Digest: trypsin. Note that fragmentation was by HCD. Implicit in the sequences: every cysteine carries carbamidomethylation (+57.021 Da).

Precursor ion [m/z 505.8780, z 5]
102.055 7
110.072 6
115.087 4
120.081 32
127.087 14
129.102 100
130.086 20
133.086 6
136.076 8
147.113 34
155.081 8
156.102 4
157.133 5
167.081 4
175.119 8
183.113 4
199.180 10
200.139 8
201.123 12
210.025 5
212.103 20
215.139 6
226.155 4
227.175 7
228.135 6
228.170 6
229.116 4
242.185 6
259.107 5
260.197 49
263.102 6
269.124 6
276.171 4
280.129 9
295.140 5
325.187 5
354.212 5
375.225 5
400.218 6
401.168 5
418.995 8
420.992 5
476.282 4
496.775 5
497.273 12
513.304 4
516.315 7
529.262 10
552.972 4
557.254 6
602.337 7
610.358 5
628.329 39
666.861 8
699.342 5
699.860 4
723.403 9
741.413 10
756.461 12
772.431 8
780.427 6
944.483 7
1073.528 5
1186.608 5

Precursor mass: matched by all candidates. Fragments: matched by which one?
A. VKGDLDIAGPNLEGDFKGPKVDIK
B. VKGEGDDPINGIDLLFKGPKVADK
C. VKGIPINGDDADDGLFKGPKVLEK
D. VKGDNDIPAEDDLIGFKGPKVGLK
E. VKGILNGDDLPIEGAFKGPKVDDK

Chosen: A (VKGDLDIAGPNLEGDFKGPKVDIK). Matched b and y ions: 15 for A, 2 for B, 3 for C, 4 for D and 2 for E.

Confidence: confident, 99%
Peak labels:
y1-H2O: 129.102
y2: 260.197
b6: 628.329
y1: 147.113
imm. F: 120.081
y1-NH3: 130.086
y7: 756.461
b7: 741.413
y13(2+): 723.403
y12(2+): 666.861
imm. E: 102.055
y9(2+): 516.315
y11(2+): 602.337
b4: 400.218
y14(2+): 780.427
int GPN: 269.124
y2-H2O: 242.185
b2: 228.170
int PNL: 325.187
int GDLD: 401.168
y3: 375.225
y15(3+): 552.972
b5: 513.304